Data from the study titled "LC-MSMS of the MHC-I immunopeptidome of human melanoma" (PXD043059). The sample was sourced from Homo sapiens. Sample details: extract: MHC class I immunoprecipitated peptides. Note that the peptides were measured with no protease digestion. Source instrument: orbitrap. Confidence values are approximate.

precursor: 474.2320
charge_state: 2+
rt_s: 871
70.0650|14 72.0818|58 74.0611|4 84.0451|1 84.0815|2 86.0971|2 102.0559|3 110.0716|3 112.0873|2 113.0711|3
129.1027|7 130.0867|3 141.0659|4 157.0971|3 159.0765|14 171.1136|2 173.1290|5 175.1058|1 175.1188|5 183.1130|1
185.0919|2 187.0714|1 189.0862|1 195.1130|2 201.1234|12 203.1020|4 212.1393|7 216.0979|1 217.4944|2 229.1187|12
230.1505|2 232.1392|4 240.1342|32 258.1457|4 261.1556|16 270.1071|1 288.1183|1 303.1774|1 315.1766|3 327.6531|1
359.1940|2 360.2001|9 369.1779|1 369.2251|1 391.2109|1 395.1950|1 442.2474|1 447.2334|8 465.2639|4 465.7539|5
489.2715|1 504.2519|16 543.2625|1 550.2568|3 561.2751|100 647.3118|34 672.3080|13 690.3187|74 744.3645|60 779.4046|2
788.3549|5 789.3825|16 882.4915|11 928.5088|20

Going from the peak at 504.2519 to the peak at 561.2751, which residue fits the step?
Gap of 57.0232 observed, consistent with residue mass 57.0215 for glycine (G).

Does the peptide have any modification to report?
None.

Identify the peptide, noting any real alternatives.
GTVEGGSGAGR
Match probability: 0.99
Competing matches: none found

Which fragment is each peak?
175.1188 (y1), 232.1392 (y2), 303.1774 (y3), 360.2001 (y4), 447.2334 (y5), 504.2519 (y6), 561.2751 (y7), 690.3187 (y8), 789.3825 (y9), 395.1950 (y9++), 159.0765 (b2), 258.1457 (b3), 543.2625 (y7-H2O), 672.3080 (y8-H2O), 141.0659 (b2-H2O), 240.1342 (b3-H2O), 369.1779 (b4-H2O), 230.1505 (a3), 173.1290 (TV-CO internal), 183.1130 (TV-H2O internal), 187.0714 (EG internal), 201.1234 (TV internal), 216.0979 (SGA internal), 229.1187 (VE internal), 72.0818 (Imm-V), 74.0611 (Imm-T), 84.0451 (Imm-E-H2O), 102.0559 (Imm-E), 112.0873 (Imm-R-NH3)

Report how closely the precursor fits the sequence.
From the calculated m/z, 474.2307, an error of +2.8 ppm follows.